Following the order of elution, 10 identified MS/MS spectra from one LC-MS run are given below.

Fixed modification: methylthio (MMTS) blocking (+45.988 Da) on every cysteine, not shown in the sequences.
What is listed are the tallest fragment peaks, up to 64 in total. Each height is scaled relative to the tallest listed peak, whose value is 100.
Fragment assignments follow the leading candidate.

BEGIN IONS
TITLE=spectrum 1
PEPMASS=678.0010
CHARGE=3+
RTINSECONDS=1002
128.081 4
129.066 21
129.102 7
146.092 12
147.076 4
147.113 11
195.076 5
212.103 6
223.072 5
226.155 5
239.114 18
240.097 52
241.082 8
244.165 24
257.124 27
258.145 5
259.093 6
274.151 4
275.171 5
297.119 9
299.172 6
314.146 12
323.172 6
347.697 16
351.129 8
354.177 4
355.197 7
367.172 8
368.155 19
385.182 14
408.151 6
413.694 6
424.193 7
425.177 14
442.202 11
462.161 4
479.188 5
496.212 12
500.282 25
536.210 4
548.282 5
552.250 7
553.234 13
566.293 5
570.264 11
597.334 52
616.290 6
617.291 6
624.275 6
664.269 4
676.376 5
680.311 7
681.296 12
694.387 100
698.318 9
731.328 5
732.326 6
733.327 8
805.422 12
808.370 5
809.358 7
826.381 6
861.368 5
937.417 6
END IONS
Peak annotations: 129.102 [y1-H2O]; 147.113 [y1]; 239.114 [b2-H2O]; 240.097 [b2-NH3]; 257.124 [b2]; 258.145 [y2-NH3]; 275.171 [y2]; 297.119 [b3-NH3]; 299.172 [y5²⁺]; 314.146 [b3]; 323.172 [internal-QPP]; 347.697 [y6²⁺]; 354.177 [internal-QQP]; 385.182 [internal-QQQ]; 424.193 [b4-H2O]; 425.177 [b4-NH3]; 442.202 [b4]; 500.282 [y4]; 548.282 [internal-PPPQQ]; 552.250 [b5-H2O]; 553.234 [b5-NH3]; 570.264 [b5]; 597.334 [y5]; 680.311 [b6-H2O]; 681.296 [b6-NH3]; 694.387 [y6]; 698.318 [b6]; 805.422 [y7-NH3]; 808.370 [b7-H2O]; 809.358 [b7-NH3]; 826.381 [b7]; 937.417 [b8-NH3]
Proposed peptides:
1. QQGQQQQQQQQPPPQQK, secure, 99%
Modified residues: none | Precursor mass error: -3.5 ppm | Backbone bonds with an ion: 11 of 16 | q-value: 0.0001 | Protein match: non-specific serine/threonine protein kinase (Mp_7g00370, A0AAF6BUQ1) | Residues: 116-132 | Measured neutral mass: 2030.981 Da

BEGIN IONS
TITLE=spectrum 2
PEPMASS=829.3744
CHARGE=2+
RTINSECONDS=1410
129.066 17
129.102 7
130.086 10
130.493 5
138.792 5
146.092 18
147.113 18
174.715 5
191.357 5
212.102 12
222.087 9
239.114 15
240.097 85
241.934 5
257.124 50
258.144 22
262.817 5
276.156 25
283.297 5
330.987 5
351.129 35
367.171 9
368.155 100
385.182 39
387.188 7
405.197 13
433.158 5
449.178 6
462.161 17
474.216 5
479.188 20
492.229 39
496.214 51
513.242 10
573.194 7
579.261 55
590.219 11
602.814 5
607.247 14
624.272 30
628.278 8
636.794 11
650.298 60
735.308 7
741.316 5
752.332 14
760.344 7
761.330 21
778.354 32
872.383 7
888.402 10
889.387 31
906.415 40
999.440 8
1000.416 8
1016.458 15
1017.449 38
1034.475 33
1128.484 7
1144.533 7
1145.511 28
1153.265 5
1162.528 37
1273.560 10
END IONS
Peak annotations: 129.102 [y1-H2O]; 130.086 [y1-NH3]; 147.113 [y1]; 212.102 [a2]; 222.087 [b2-H2O]; 240.097 [b2]; 257.124 [internal-QQ]; 258.144 [y2-H2O]; 276.156 [y2]; 351.129 [b3-NH3]; 368.155 [b3]; 385.182 [internal-QQQ]; 387.188 [y3-H2O]; 405.197 [y3]; 433.158 [internal-SSEE]; 474.216 [y4-H2O]; 479.188 [b4-NH3]; 492.229 [y4]; 496.214 [b4]; 513.242 [internal-QQQQ]; 579.261 [y5]; 607.247 [b5-NH3]; 624.272 [b5]; 636.794 [y11-H2O²⁺]; 650.298 [y6]; 735.308 [b6-NH3]; 752.332 [b6]; 760.344 [y7-H2O]; 761.330 [y7-NH3]; 778.354 [y7]; 888.402 [y8-H2O]; 889.387 [y8-NH3]; 906.415 [y8]; 1016.458 [y9-H2O]; 1017.449 [y9-NH3]; 1034.475 [y9]; 1145.511 [y10-NH3]; 1162.528 [y10]; 1273.560 [y11-NH3]
Proposed peptides:
1. (-17.03)-QQQQQQQQASSEEK, secure, 99%
Modified residues: cyclisation to pyroglutamate on the N-terminus | Precursor mass error: +0.2 ppm | Backbone bonds with an ion: 12 of 13 | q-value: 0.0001 | Measured neutral mass: 1656.734 Da

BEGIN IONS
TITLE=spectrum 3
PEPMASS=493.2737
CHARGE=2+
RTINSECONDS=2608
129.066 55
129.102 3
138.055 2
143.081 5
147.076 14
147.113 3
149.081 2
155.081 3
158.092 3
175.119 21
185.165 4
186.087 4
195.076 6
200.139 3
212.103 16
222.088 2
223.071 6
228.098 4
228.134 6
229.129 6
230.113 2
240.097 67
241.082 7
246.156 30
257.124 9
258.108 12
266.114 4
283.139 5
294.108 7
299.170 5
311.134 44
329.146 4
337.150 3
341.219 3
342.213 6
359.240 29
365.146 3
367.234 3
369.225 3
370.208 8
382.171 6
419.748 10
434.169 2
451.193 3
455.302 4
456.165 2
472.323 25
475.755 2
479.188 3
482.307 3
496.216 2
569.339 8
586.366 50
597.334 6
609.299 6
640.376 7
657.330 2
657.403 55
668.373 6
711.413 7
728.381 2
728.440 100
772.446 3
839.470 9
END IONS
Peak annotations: 143.081 [internal-AA]; 158.092 [y1-NH3]; 175.119 [y1]; 186.087 [internal-AN]; 200.139 [internal-NL-CO]; 228.134 [internal-NL]; 229.129 [y2-NH3]; 230.113 [a2]; 240.097 [b2-H2O]; 241.082 [b2-NH3]; 246.156 [y2]; 257.124 [internal-AAN]; 258.108 [b2]; 299.170 [internal-ANL]; 311.134 [b3-H2O]; 329.146 [b3]; 341.219 [internal-NLI]; 342.213 [y3-NH3]; 359.240 [y3]; 370.208 [internal-AANL]; 382.171 [b4-H2O]; 455.302 [y4-NH3]; 472.323 [y4]; 496.216 [b5-H2O]; 569.339 [y5-NH3]; 586.366 [y5]; 609.299 [b6-H2O]; 640.376 [y6-NH3]; 657.403 [y6]; 711.413 [y7-NH3]; 728.440 [y7]; 839.470 [y8-NH3]
Proposed peptides:
1. EQAANLIAR, secure, 99%
Modified residues: none | Precursor mass error: -2.4 ppm | Backbone bonds with an ion: 7 of 8 | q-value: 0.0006 | Protein match: Uncharacterized protein (AXG93_4751s1330, A0A176VHF4) | Residues: 158-166 | Measured neutral mass: 984.533 Da

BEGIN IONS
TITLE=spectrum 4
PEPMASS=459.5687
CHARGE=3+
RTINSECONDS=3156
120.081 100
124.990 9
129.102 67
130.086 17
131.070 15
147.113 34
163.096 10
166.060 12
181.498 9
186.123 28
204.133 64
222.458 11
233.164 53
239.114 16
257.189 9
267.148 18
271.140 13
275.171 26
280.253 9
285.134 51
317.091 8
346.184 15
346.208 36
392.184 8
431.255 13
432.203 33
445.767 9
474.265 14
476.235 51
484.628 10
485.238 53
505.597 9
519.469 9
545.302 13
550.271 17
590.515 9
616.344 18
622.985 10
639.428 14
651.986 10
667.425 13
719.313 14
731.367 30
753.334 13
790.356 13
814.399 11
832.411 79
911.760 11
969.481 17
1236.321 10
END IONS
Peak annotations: 120.081 [Imm-F]; 129.102 [y1-H2O]; 130.086 [y1-NH3]; 147.113 [y1]; 186.123 [y2-H2O]; 204.133 [y2]; 233.164 [a2]; 239.114 [internal-HT]; 271.140 [internal-AAQ]; 275.171 [y3]; 285.134 [internal-FH]; 346.208 [y4]; 432.203 [internal-FFH]; 474.265 [y5]; 476.235 [y10-H2O²⁺]; 485.238 [y10²⁺]; 545.302 [y6]; 616.344 [y7]; 731.367 [y8]; 814.399 [b7-H2O]; 969.481 [y10]
Proposed peptides:
1. IFFHTDAAQAAGK, secure, 99%
Modified residues: none | Precursor mass error: -3.0 ppm | Backbone bonds with an ion: 9 of 12 | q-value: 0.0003 | Measured neutral mass: 1375.684 Da

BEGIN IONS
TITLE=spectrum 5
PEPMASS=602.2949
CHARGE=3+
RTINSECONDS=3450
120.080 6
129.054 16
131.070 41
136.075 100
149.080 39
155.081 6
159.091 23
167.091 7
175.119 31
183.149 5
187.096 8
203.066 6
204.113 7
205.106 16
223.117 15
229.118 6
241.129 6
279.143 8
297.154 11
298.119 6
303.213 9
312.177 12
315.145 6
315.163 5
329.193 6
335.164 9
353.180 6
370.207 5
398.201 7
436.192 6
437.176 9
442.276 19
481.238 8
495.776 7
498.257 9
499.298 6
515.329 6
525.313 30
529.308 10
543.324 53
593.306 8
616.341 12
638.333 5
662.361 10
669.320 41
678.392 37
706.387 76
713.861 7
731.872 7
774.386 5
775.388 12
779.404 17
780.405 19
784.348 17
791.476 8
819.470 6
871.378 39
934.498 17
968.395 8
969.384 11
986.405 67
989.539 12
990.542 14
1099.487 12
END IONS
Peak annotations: 136.075 [Imm-Y]; 159.091 [Imm-W]; 175.119 [y1]; 203.066 [internal-DS]; 229.118 [internal-ID]; 241.129 [b2-NH3]; 312.177 [y2]; 329.193 [b3]; 335.164 [y5²⁺]; 436.192 [y7²⁺]; 442.276 [b4]; 498.257 [y3]; 515.329 [a5]; 525.313 [b5-H2O]; 543.324 [b5]; 669.320 [y5]; 678.392 [a6]; 706.387 [b6]; 784.348 [y6]; 791.476 [a7]; 819.470 [b7]; 871.378 [y7]; 934.498 [b8]; 968.395 [y8-H2O]; 969.384 [y8-NH3]; 986.405 [y8]; 1099.487 [y9]
Proposed peptides:
1. RTAITYIDSDGNWHR, secure, 99%
Modified residues: none | Precursor mass error: -1.3 ppm | Backbone bonds with an ion: 11 of 14 | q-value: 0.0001 | Measured neutral mass: 1803.863 Da

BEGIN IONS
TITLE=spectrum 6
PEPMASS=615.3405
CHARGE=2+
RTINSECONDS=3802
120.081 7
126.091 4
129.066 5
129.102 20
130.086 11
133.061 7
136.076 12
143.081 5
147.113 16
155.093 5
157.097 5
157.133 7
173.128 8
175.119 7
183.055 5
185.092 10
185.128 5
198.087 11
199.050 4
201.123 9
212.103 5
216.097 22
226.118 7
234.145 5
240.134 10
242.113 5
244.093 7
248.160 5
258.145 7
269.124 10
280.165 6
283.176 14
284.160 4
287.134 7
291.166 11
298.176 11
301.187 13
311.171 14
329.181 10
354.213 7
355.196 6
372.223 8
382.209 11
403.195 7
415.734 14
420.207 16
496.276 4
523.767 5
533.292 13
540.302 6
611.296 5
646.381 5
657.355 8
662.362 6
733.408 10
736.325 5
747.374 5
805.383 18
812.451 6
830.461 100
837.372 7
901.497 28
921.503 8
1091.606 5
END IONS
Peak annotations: 129.066 [b2]; 129.102 [y1-H2O]; 130.086 [y1-NH3]; 147.113 [y1]; 157.097 [internal-PS-CO]; 157.133 [internal-LA-CO]; 173.128 [internal-SL-CO]; 185.092 [internal-PS]; 185.128 [internal-LA]; 198.087 [b3-H2O]; 201.123 [internal-SL]; 216.097 [b3]; 234.145 [y2]; 240.134 [internal-GSL-H2O]; 258.145 [internal-GSL]; 280.165 [internal-PSI-H2O]; 291.166 [y3]; 298.176 [internal-PSI]; 301.187 [a4]; 311.171 [b4-H2O]; 329.181 [b4]; 382.209 [b5-H2O]; 415.734 [y8²⁺]; 420.207 [y4]; 533.292 [y5]; 540.302 [internal-PSIIE]; 646.381 [y6]; 733.408 [y7]; 812.451 [y8-H2O]; 830.461 [y8]; 901.497 [y9]; 921.503 [b10-H2O]
Proposed peptides:
1. AGSLAPSIIEGSK, secure, 99%
Modified residues: none | Precursor mass error: +0.1 ppm | Backbone bonds with an ion: 11 of 12 | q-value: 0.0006 | Protein match: DUF7798 domain-containing protein (AXG93_2651s1210, A0A176WKM9) | Residues: 189-201 | Measured neutral mass: 1228.666 Da

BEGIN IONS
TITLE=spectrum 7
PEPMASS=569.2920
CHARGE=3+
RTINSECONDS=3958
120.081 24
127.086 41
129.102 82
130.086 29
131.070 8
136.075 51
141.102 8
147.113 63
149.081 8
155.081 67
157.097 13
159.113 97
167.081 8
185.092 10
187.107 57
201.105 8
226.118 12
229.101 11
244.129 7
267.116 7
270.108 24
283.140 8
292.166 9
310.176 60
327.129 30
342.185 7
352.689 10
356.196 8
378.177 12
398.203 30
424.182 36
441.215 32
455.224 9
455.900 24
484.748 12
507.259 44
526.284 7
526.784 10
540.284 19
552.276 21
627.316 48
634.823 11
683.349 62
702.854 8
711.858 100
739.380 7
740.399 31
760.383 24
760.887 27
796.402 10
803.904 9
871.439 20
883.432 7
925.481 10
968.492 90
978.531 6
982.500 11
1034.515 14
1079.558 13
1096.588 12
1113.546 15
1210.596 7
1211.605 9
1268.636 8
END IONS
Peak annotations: 127.086 [internal-PG-CO]; 129.102 [y1-H2O]; 130.086 [y1-NH3]; 136.075 [Imm-Y]; 147.113 [y1]; 155.081 [internal-PG]; 157.097 [internal-SP-CO]; 159.113 [a2]; 167.081 [internal-SP-H2O]; 185.092 [internal-SP]; 187.107 [b2]; 201.105 [internal-PM-CO]; 229.101 [internal-PM]; 244.129 [internal-DK]; 270.108 [internal-PGD]; 292.166 [y2-H2O]; 310.176 [y2]; 327.129 [internal-GPGD]; 342.185 [internal-PMI]; 398.203 [internal-PGDK]; 424.182 [internal-PGPGD]; 441.215 [y3]; 484.748 [y8²⁺]; 507.259 [y14³⁺]; 540.284 [y4]; 552.276 [internal-PGPGDK]; 627.316 [y5]; 634.823 [y11²⁺]; 683.349 [y12²⁺]; 702.854 [y13-H2O²⁺]; 711.858 [y13²⁺]; 740.399 [y6]; 760.383 [y14²⁺]; 760.887 [y14²⁺+i]; 803.904 [y15²⁺]; 871.439 [y7]; 968.492 [y8]; 1079.558 [b11]; 1096.588 [y9]; 1211.605 [y10]; 1268.636 [y11]
Proposed peptides:
1. VSPGPGDKPMISVMYK, secure, 99%
Modified residues: none | Precursor mass error: -2.2 ppm | Backbone bonds with an ion: 15 of 15 | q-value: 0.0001 | Protein match: Uncharacterized protein (AXG93_3506s1130, A0A176VKF2) | Residues: 97-112 | Measured neutral mass: 1704.854 Da

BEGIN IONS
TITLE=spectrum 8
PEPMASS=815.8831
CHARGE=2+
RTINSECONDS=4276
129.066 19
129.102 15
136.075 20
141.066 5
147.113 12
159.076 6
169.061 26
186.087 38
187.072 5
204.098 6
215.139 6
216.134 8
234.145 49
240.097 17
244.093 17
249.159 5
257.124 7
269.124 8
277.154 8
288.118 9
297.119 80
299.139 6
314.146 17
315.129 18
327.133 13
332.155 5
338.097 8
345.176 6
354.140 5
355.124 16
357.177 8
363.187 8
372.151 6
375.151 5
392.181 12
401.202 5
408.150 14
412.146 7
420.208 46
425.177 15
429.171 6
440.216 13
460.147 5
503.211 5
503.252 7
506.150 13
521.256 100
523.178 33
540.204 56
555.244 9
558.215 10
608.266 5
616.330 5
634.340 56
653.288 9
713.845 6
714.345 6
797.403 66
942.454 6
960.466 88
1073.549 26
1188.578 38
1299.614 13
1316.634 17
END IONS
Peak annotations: 129.102 [y1-H2O]; 136.075 [Imm-Y]; 147.113 [y1]; 159.076 [a2]; 169.061 [b2-H2O]; 186.087 [internal-GQ]; 187.072 [b2]; 215.139 [internal-IT]; 216.134 [y2-H2O]; 234.145 [y2]; 244.093 [internal-QD]; 249.159 [internal-IY-CO]; 257.124 [internal-QQ]; 277.154 [internal-IY]; 288.118 [internal-TGE]; 297.119 [b3-H2O]; 299.139 [internal-YY-CO]; 314.146 [internal-GQQ]; 315.129 [b3]; 327.133 [internal-YY]; 345.176 [y3-H2O]; 357.177 [internal-QDI]; 363.187 [y3]; 372.151 [internal-QQD]; 375.151 [internal-TGES]; 392.181 [internal-DIY]; 401.202 [internal-ITGE]; 420.208 [y4]; 425.177 [b4-H2O]; 429.171 [internal-GQQD]; 440.216 [internal-IYY]; 521.256 [y5]; 540.204 [b5-H2O]; 555.244 [internal-DIYY]; 558.215 [b5]; 616.330 [y6-H2O]; 634.340 [y6]; 653.288 [b6-H2O]; 713.845 [y12-H2O²⁺]; 714.345 [y12-H2O²⁺+i]; 797.403 [y7]; 942.454 [y8-H2O]; 960.466 [y8]; 1073.549 [y9]; 1188.578 [y10]; 1299.614 [y11-NH3]; 1316.634 [y11]
Proposed peptides:
1. EGQQDIYYITGESK, secure, 99%
Modified residues: none | Precursor mass error: -0.4 ppm | Backbone bonds with an ion: 12 of 13 | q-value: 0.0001 | Protein match: Histidine kinase/HSP90-like ATPase domain-containing protein (AXG93_4689s1050, A0A176WK91) | Residues: 461-474 | Measured neutral mass: 1629.752 Da

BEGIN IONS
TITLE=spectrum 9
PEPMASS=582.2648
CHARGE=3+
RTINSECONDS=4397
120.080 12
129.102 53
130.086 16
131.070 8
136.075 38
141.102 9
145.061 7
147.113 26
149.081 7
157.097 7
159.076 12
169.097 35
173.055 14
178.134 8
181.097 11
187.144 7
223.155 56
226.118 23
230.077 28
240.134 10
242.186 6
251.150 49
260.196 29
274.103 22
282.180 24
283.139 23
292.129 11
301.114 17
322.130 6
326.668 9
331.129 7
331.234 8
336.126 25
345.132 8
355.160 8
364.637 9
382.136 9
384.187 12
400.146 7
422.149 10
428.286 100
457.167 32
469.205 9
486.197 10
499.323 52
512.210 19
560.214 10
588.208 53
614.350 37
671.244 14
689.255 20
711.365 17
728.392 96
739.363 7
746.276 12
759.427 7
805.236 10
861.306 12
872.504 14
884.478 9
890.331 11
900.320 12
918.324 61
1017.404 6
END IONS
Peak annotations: 129.102 [y1-H2O]; 130.086 [y1-NH3]; 141.102 [internal-AP-CO]; 145.061 [internal-GD-CO]; 147.113 [y1]; 157.097 [internal-GV]; 159.076 [internal-TG]; 169.097 [internal-AP]; 173.055 [internal-GD]; 223.155 [a2]; 230.077 [internal-ND]; 240.134 [internal-APA]; 242.186 [y2-H2O]; 251.150 [b2]; 260.196 [y2]; 274.103 [internal-TGD]; 282.180 [internal-PAL]; 301.114 [internal-NDA]; 331.234 [y3]; 336.126 [b6-H2O²⁺]; 345.132 [b6²⁺]; 355.160 [internal-DAPA]; 364.637 [b7-H2O²⁺]; 382.136 [b3-H2O]; 400.146 [b3]; 422.149 [b8-H2O²⁺]; 428.286 [y4]; 457.167 [b4]; 499.323 [y5]; 560.214 [a5]; 588.208 [b5]; 614.350 [y6]; 671.244 [b6-H2O]; 689.255 [b6]; 711.365 [y7-NH3]; 728.392 [y7]; 746.276 [b7]; 861.306 [b8]; 884.478 [y9]; 890.331 [a9]; 900.320 [b9-H2O]; 918.324 [b9]
Proposed peptides:
1. HICGMTGDGVNDAPALK, secure, 99%
Modified residues: only the fixed ones | Precursor mass error: -1.0 ppm | Backbone bonds with an ion: 15 of 16 | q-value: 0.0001 | Measured neutral mass: 1743.773 Da

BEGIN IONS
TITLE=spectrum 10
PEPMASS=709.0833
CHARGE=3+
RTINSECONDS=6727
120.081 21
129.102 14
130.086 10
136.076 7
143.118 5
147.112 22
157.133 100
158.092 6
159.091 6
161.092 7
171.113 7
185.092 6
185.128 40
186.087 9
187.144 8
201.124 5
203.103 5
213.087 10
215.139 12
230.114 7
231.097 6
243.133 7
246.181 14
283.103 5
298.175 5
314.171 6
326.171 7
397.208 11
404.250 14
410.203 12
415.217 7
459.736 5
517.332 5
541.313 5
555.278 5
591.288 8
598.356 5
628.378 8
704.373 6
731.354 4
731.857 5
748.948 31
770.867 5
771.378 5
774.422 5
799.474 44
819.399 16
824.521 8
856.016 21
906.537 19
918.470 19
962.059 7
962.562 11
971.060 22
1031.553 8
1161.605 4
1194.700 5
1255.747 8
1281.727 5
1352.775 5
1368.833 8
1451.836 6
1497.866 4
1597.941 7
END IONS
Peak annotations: 120.081 [Imm-F]; 129.102 [y1-H2O]; 130.086 [y1-NH3]; 143.118 [internal-AV-CO]; 147.112 [y1]; 157.133 [a2]; 171.113 [internal-AV]; 185.128 [b2]; 187.144 [internal-TL-CO]; 201.124 [internal-IS]; 203.103 [internal-ET-CO]; 213.087 [internal-ET-H2O]; 215.139 [internal-TL]; 230.114 [internal-TGA]; 231.097 [internal-ET]; 243.133 [internal-IE]; 246.181 [y2]; 314.171 [b3]; 397.208 [b4-H2O]; 404.250 [y4]; 415.217 [b4]; 517.332 [y5]; 628.378 [y11²⁺]; 748.948 [y14²⁺]; 799.474 [y15²⁺]; 824.521 [y8]; 856.016 [y16²⁺]; 906.537 [y17²⁺]; 962.059 [y18-H2O²⁺]; 962.562 [y18-H2O²⁺+i]; 971.060 [y18²⁺]; 1255.747 [y11]; 1368.833 [y12]; 1597.941 [y15]
Proposed peptides:
1. AIETLTGALFQRPPLISAVK, secure, 99%
Modified residues: none | Precursor mass error: -1.2 ppm | Backbone bonds with an ion: 12 of 19 | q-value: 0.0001 | Measured neutral mass: 2124.228 Da

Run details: Sample from Marchantia polymorpha. Digested with trypsin. Instrument: Orbitrap Exploris 480, HCD.